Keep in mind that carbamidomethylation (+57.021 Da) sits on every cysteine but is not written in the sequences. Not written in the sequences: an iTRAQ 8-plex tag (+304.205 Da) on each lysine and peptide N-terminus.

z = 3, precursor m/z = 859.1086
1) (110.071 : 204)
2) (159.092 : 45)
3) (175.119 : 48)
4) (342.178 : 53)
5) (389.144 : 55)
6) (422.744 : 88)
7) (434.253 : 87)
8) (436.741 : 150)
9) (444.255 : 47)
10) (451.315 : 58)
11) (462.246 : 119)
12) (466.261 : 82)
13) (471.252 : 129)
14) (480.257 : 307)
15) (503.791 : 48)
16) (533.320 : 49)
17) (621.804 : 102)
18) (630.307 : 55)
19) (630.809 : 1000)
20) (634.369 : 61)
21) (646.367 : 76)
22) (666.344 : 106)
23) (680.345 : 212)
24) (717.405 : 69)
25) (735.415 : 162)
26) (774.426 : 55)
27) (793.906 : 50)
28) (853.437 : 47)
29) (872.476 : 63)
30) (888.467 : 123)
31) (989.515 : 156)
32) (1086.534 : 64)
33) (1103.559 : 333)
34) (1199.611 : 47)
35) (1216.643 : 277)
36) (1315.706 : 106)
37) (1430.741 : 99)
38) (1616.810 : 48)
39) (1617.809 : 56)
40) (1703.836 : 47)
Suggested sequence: EVTTHSWDVLNTNQAIWTR (prob. 99%)
Calculated mass: 2574.3134 Da
Intensity explained: 89%
Backbone bonds with an ion: 16 of 18
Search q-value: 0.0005
Source protein: Heat shock protein 90 (PTTT1_LOCUS36965, A0A8J9SS28)
Taxon: Phaeodactylum tricornutum
Precursor neutral mass: 2574.304 Da
Peaks accounted for:
1) (110.071 : 204) = immonium H
2) (159.092 : 45) = immonium W
3) (175.119 : 48) = y1
4) (342.178 : 53) = unknown
5) (389.144 : 55) = internal-SWD
6) (422.744 : 88) = unknown
7) (434.253 : 87) = b1
8) (436.741 : 150) = b5 2+
9) (444.255 : 47) = unknown
10) (451.315 : 58) = unknown
11) (462.246 : 119) = y3
12) (466.261 : 82) = unknown
13) (471.252 : 129) = b6-H2O 2+
14) (480.257 : 307) = b6 2+
15) (503.791 : 48) = unknown
16) (533.320 : 49) = b2
17) (621.804 : 102) = b8-H2O 2+
18) (630.307 : 55) = unknown
19) (630.809 : 1000) = b8 2+
20) (634.369 : 61) = b3
21) (646.367 : 76) = y5
22) (666.344 : 106) = unknown
23) (680.345 : 212) = b9 2+
24) (717.405 : 69) = b4-H2O
25) (735.415 : 162) = b4
26) (774.426 : 55) = y6
27) (793.906 : 50) = b11 2+
28) (853.437 : 47) = p-NH3 3+
29) (872.476 : 63) = b5
30) (888.467 : 123) = y7
31) (989.515 : 156) = y8
32) (1086.534 : 64) = y9-NH3
33) (1103.559 : 333) = y9
34) (1199.611 : 47) = y10-NH3
35) (1216.643 : 277) = y10
36) (1315.706 : 106) = y11
37) (1430.741 : 99) = y12
38) (1616.810 : 48) = y13
39) (1617.809 : 56) = y13 isotope
40) (1703.836 : 47) = y14

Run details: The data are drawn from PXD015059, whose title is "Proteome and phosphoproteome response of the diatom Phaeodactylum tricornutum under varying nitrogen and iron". Species sampled: Phaeodactylum tricornutum. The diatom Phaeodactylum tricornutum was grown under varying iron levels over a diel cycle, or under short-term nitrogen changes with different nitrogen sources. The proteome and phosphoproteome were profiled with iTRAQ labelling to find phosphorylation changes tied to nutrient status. Conditions of this sample: material: cells. Protease for the digest: trypsin. Mass spectrometer: LTQ Orbitrap Velos.